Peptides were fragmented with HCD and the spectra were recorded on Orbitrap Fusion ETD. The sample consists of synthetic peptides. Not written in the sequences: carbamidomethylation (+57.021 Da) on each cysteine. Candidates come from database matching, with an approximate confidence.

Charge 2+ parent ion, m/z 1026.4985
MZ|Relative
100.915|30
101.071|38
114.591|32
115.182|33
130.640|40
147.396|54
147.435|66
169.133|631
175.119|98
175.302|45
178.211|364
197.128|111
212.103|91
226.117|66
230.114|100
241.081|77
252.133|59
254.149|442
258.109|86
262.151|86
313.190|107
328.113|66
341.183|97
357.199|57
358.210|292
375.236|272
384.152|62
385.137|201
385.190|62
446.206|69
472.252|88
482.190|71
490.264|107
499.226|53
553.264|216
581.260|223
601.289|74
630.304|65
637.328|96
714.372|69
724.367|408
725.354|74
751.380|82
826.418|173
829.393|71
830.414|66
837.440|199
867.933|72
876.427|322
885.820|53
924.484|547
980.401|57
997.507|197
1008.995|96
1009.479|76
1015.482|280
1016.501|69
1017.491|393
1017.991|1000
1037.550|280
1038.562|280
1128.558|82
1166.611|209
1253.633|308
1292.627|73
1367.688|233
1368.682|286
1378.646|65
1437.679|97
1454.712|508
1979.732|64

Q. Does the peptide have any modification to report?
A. No.

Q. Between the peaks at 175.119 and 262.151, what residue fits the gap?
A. Peak-to-peak difference 87.032; matches serine (S), residue mass 87.032.

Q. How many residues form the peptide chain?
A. 19 residues.

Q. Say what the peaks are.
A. 175.12 (y1 +R), 262.15 (y2 +S), 375.24 (y3 +L), 490.26 (y4 +D), 637.33 (y5 +F), 724.37 (y6 +S), 837.44 (y7 +L), 924.48 (y8 +S), 1037.55 (y9 +I), 1166.61 (y10 +E), 1253.63 (y11 +S), 1367.69 (y12 +N), 1454.71 (y13 +S), 258.11 (b2 +QE), 499.23 (b5 +SGP), 358.21 (y3-17), 472.25 (y4-18), 1437.68 (y13-17), 241.08 (b2-17), 328.11 (b3-17), 384.15 (b4-18), 385.14 (b4-17), 482.19 (b5-17), 581.26 (b6-17), 101.07 (a1), 230.11 (a2), 1017.49 (precursor-18^2), 1017.99 (precursor-17^2), 169.13 (internal PV-28), 197.13 (internal PV), 254.15 (internal GPV), 341.18 (internal SGPV), 1038.56 (y9 iso1), 1368.68 (y12 iso1)

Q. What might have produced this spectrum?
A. QESGPVSNSEISLSFDLSR, 0.99

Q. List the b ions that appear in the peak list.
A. b2 and b5.

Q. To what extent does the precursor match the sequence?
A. The theoretical value, m/z 1026.4976, yields a relative error of +0.8 ppm.

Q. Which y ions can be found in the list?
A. y1, y2, y3, y4, y5, y6, y7, y8, y9, y10, y11, y12 and y13.

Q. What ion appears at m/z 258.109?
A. m/z 258.109 is b2: the first 2 residues (QE), charge 1+.